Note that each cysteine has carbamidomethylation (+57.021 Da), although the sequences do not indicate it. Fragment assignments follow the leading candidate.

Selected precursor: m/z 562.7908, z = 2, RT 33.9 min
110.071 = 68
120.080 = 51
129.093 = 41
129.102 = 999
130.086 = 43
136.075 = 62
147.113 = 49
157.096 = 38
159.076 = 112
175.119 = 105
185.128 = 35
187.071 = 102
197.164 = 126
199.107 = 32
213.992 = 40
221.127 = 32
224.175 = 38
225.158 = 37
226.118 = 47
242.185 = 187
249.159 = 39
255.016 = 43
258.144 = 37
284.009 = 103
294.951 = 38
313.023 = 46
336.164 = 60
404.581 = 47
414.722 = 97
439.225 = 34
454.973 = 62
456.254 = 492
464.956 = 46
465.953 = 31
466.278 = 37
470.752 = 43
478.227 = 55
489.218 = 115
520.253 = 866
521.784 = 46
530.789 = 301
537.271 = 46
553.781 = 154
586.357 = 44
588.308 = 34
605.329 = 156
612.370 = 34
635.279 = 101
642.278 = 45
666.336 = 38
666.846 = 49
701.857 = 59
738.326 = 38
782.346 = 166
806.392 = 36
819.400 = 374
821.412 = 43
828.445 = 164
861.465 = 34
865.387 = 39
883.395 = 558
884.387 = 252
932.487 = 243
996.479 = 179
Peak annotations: 120.080 [imm(F)], 175.119 [y1+], 224.175 [b2-H2O+], 225.158 [b2-NH3+], 242.185 [b2+], 456.254 [y4-CH4SO+], 520.253 [y4+], 530.789 [p-CH4SO++], 553.781 [p-H2O++], 605.329 [b5+], 635.279 [y5+], 782.346 [y6+], 819.400 [y7-CH4SO+], 865.387 [y7-H2O+], 883.395 [y7+], 932.487 [y8-CH4SO+], 996.479 [y8+]
Call: KLTFDPM[Oxidation]TR
Estimated confidence: high
Calculated monoisotopic mass: 1123.5696 Da
Precursor error: -2.3 ppm
Share of listed intensity explained: 52%
Source protein: Mediator of RNA polymerase II transcription subunit 26 (MED26, O95402)
Position in protein: 424-432
Species: Homo sapiens
Order not fixed by the main ion series: P6-T8

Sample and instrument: The analysed material came from Homo sapiens. Protease for the digest: trypsin. Fragmentation: HCD.